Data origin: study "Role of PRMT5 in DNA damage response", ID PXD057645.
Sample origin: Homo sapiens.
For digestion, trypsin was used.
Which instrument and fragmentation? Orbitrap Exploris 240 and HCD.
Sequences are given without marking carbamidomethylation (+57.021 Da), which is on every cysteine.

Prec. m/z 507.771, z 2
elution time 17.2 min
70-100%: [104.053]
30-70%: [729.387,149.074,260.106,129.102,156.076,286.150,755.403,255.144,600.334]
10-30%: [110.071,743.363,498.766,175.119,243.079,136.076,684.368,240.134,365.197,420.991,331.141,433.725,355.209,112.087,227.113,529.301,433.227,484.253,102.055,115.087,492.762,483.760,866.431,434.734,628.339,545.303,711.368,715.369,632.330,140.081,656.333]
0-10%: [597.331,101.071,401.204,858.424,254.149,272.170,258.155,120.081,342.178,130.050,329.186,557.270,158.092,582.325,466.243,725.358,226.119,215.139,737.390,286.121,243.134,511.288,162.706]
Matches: {"(+42.01)-SRPSSVSPR": "99%"}
Modifications: acetylation on the N-terminus
Molecular formula: C41H71N15O15
Backbone bonds with an ion: 8 of 8
Source protein: 3'-5' RNA helicase YTHDC2 (YTHDC2, Q9H6S0)
Protein positions: 2-10
Precursor neutral mass: 1013.527 Da
Explained peaks: {"102.06": "a1", "112.09": "Imm-R-NH3", "130.05": "b1", "158.09": "y1-NH3", "175.12": "y1", "255.14": "y2-NH3", "258.16": "a2", "272.17": "y2", "286.15": "b2", "342.18": "y3-NH3", "355.21": "a3", "365.20": "y7 2+", "434.73": "y8-NH3 2+", "498.77": "precursor-H2O 2+", "545.30": "y5", "557.27": "b5", "628.34": "a6", "632.33": "y6", "656.33": "b6", "711.37": "y7-H2O", "715.37": "a7", "725.36": "b7-H2O", "729.39": "y7", "743.36": "b7"}